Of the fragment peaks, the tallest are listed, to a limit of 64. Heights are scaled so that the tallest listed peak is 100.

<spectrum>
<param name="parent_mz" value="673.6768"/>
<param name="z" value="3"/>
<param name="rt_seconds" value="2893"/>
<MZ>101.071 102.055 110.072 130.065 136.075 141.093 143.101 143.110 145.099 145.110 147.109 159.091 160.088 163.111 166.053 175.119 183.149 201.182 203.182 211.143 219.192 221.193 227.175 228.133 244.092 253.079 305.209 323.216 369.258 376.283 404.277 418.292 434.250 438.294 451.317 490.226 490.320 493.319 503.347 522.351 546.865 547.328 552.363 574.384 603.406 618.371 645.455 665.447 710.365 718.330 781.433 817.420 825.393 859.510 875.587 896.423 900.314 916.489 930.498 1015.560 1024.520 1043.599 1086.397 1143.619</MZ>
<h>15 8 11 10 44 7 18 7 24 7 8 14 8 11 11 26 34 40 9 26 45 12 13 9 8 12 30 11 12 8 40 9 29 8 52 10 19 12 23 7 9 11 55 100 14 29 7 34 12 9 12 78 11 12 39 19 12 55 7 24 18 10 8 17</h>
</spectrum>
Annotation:
175.12 y1 +R
710.37 y5
825.39 y6 +D
896.42 y7 +A
434.25 b1 +(+304.21)-E
547.33 b2 +I
618.37 b3 +A
781.43 b4 +Y
1024.52 b7 +AGD
101.07 imm. Q
102.06 imm. E
136.08 imm. Y
305.21 whole tag
Interpretation: (+304.21)-EIAYAGDVADQMYIR (prob. 0.99)
Modified residues: an iTRAQ 8-plex tag on the N-terminus
Molecular formula: C82[13C]7H139N22[15N]O28S
Monoisotopic mass: 2018.0086 Da
Bonds covered: 9 of 14
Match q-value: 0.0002
Protein's organism: Penaeus vannamei
Measured neutral mass: 2018.009 Da

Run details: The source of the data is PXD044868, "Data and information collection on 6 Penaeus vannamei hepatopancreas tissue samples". organism=Penaeus vannamei. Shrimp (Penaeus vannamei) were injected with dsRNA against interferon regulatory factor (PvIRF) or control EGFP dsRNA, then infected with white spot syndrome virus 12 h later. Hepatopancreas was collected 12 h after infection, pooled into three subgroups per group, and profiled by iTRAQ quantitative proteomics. Sample conditions: material: hepatopancreas; treatment: white spot syndrome virus infection; time: 12 h post infection. Proteins were digested with trypsin. Instrument | Q Exactive HF.